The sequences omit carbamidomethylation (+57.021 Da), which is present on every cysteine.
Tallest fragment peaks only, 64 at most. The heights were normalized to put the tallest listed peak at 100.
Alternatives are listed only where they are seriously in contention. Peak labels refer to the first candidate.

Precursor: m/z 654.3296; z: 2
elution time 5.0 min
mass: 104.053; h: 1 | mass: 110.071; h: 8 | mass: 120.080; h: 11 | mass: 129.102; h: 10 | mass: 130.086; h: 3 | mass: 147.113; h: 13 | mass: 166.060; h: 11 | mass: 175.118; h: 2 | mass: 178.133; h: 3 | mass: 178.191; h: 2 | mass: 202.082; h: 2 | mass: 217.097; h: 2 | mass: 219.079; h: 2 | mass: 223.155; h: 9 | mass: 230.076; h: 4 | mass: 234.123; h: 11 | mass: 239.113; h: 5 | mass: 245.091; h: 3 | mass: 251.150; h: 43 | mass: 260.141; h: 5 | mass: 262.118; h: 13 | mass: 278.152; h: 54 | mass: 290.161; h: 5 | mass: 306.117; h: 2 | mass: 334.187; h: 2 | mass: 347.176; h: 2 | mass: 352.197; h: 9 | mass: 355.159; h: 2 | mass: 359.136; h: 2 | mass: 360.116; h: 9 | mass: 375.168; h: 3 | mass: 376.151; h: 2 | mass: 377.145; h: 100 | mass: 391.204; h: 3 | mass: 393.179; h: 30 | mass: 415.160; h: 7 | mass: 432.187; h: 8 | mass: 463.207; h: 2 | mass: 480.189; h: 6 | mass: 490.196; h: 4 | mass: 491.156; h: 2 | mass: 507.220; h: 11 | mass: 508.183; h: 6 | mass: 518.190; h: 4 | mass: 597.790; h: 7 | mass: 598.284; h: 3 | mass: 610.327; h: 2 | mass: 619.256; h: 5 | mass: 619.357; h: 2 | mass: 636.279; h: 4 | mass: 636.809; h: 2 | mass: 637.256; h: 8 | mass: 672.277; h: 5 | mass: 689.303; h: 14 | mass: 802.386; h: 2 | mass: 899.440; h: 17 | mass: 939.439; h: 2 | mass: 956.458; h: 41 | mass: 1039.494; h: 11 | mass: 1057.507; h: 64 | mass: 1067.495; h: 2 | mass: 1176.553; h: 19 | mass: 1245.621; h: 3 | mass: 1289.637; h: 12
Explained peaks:
m/z 1057.507: y(9)
m/z 251.150: b(2)
m/z 956.458: y(8)
m/z 393.179: y(6)-17(2+)
m/z 1176.553: y(10)-18
m/z 899.440: y(7)
m/z 689.303: y(5)
m/z 1039.494: y(9)-18
m/z 223.155: a(2)
m/z 352.197: b(3)
m/z 110.071: imm. H
m/z 597.790: y(10)(2+)
m/z 239.113: int(HT)
m/z 672.277: y(5)-17
m/z 391.204: b(4)-18
m/z 463.207: y(3)
m/z 334.187: b(3)-18
m/z 802.386: y(6)
m/z 355.159: int(PEQ)
m/z 175.118: y(1)
m/z 619.357: b(6)
m/z 939.439: y(8)-17
Putative peptide: LHTGPLPEQCR - 0.99
Calculated monoisotopic mass: 1306.6452 Da | Share of listed intensity explained: 45%

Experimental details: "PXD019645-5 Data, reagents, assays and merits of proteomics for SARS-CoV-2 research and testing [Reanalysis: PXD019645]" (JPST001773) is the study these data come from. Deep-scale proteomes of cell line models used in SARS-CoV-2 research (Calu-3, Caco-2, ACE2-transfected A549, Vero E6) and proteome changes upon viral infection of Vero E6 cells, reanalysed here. The peptides come from proteins digested with trypsin. The data come from Orbitrap Fusion Lumos.